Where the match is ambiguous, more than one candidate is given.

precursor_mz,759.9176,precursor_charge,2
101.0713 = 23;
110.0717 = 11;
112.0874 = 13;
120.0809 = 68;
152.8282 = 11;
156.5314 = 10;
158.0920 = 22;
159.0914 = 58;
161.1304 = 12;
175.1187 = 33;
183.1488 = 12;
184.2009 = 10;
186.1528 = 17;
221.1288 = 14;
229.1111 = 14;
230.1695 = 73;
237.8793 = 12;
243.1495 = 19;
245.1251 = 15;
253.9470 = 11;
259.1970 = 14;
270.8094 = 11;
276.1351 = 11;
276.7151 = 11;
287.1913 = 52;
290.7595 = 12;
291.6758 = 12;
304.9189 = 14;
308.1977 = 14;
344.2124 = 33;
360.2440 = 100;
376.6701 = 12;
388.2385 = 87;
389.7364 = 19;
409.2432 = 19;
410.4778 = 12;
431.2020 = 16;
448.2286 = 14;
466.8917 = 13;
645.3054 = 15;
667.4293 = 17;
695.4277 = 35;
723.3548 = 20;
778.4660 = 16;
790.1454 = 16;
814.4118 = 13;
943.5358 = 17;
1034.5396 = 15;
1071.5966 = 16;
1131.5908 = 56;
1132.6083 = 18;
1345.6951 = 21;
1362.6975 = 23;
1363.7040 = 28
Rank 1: [TMT6plex]-GTPPLTFQWSR (secure)
Mods: a TMT 6/10/11-plex tag on the N-terminus
Calculated mass: 1517.8194 Da
Precursor mass error: +0.9 ppm
Share of listed intensity explained: 65%
Bonds covered: 8 of 10
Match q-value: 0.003
Termini: one end was not made by the enzyme
Fragment ions: 101.0713 (imm Q) | 112.0874 (imm R-NH3) | 120.0809 (imm F) | 158.0920 (y1-NH3) | 159.0914 (imm W) | 175.1187 (y1) | 230.1695 (tag ion) | 245.1251 (y2-NH3) | 259.1970 (a1) | 276.1351 (FQ internal) | 287.1913 (b1) | 308.1977 (PPL internal) | 360.2440 (a2) | 388.2385 (b2) | 409.2432 (TPPL internal) | 431.2020 (y3-NH3) | 448.2286 (y3) | 667.4293 (a5) | 695.4277 (b5) | 723.3548 (y5) | 778.4660 (b6-H2O) | 943.5358 (b7) | 1034.5396 (y8) | 1071.5966 (b8) | 1131.5908 (y9)

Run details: Biological source: Oryctolagus cuniculus. LV myocardium lysed in SDC/urea, TCEP/MMTS, acetone precipitation, Lys-C/trypsin digestion, TMT 10-plex labelling and pooling, high-pH reversed-phase fractionation, microflow (HALO C18, 1 mm) or nanoflow LC on Q Exactive Plus, positive mode MS2. Conditions of this sample: strain: New Zealand White; material: left ventricular myocardium; tmt channels: daunorubicin-treated and saline control, 3 animals each. The protease here was trypsin. Peptide fragmentation: HCD.